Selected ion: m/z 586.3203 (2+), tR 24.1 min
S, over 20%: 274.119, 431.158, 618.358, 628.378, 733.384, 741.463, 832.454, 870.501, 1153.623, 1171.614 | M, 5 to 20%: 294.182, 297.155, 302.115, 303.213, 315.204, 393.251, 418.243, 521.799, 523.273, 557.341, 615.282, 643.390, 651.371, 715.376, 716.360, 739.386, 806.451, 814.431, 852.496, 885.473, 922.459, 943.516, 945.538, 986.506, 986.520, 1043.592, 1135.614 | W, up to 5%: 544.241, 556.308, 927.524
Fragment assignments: 303.213: y2 | 418.243: y3 | 618.358: y5 | 733.384: y6 | 832.454: y7 | 945.538: y8 | 521.799: y9^2 | 715.376: y6-H2O | 716.360: y6-NH3 | 927.524: y8-H2O
Call: EPLVDTVDKR
Certainty: 99%
Other contenders: -
Elemental formula: C50H86N14O18
Monoisotopic mass: 1170.6245 Da
Precursor error: +1.4 ppm
Intensity explained: 34%
Backbone bonds with an ion: 7 of 9

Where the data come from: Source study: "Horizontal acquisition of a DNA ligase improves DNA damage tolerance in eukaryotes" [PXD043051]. The biological material was derived from Adineta vaga. The digestion used trypsin. Note that the instrument was timsTOF Pro.